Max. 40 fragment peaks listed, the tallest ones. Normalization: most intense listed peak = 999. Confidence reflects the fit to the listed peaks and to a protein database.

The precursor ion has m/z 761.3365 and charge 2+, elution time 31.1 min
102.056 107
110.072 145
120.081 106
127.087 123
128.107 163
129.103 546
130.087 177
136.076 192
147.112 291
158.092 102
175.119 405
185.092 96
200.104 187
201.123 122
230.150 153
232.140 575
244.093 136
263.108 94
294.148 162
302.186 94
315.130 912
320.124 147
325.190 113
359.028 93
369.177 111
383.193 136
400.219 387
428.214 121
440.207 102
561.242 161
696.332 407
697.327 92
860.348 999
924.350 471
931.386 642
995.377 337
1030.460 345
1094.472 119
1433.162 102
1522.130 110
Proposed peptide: AGADIVAPSDM(+15.99)MDGR
P(correct): 55%
Alternative assignments: AGADIVAPSDMM(+15.99)DGR (prob. 45%)
Source protein: Delta-aminolevulinic acid dehydratase (PHATRDRAFT_50723, B7FSN7)
Position in protein: 232-246
Peak identities, taking the likeliest candidate:
y1-NH3 158.092
y1 175.119
b3 200.104
y2 232.140
internal GAD 244.093
b4 315.130
a5 400.219
b5 428.214
y5-CH4SO 561.242
y8 924.350
y9 995.377
y10-CH4SO 1030.460
y10 1094.472

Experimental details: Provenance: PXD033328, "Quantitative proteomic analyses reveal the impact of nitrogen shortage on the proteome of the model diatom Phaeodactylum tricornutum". The sample under study is from Phaeodactylum tricornutum. The sample: strain: Pt1 CCMP2561; material: cells; time: 7 days. Proteolysis was carried out with trypsin. Which instrument and fragmentation? Q Exactive HF and HCD.